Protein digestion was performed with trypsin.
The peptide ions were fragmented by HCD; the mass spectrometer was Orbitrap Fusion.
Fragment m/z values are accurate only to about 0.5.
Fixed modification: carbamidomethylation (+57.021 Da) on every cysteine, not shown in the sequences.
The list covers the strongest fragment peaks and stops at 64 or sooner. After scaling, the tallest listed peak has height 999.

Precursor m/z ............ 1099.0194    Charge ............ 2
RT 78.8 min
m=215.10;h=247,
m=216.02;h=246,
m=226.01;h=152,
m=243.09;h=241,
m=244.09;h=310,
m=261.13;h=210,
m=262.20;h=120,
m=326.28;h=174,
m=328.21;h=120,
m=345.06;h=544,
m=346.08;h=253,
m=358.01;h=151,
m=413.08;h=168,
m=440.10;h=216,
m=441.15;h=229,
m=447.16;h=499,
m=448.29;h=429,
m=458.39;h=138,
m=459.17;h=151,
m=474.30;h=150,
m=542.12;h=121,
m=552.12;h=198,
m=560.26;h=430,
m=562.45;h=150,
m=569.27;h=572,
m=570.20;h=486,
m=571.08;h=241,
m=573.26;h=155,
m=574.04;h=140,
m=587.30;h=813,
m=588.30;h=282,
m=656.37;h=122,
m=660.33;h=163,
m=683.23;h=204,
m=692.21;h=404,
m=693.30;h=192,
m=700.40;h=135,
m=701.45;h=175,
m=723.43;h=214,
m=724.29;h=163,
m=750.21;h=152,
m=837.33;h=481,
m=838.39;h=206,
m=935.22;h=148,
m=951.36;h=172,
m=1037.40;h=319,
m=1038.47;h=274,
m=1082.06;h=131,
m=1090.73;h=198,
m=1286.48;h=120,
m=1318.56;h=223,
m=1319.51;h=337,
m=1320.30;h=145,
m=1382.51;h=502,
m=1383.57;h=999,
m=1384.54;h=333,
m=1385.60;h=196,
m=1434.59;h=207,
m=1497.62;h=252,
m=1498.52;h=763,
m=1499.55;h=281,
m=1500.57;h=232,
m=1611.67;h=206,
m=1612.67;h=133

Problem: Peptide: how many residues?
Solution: 19 residues in total.

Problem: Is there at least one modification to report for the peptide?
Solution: Yes, the peptide bears oxidation on M10.

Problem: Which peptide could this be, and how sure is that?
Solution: EITNEIDPTM[Oxidation]SINYLGENK [secure, 99%]

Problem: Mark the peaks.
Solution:
ion	m/z
y2 +NK	261.13
y4 +GE	447.16
y5 +L	560.26
y6 +Y	723.43
y7 +N	837.33
y9 +SI	1037.40
y12 +PTM[Oxidation]	1382.51
y12^2	692.21
y13 +D	1497.62
b2 +EI	243.09
b5 +TNE	587.30
b6 +I	700.40
y2-NH3	244.09
b2-NH3	226.01
b4-H2O	440.10
b4-NH3	441.15
b5-H2O	569.27
b6-NH3	683.23
a2	215.10
b5 M+1	588.30
y7 M+1	838.39

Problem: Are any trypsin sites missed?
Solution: No.

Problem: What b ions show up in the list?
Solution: b2, b5 and b6.

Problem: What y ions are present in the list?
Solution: y2, y4, y5, y6, y7, y9, y12 and y13.

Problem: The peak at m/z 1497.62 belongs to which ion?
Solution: Identity of m/z 1497.62: y13 - the last 13 residues (DPTMSINYLGENK), charge 1+.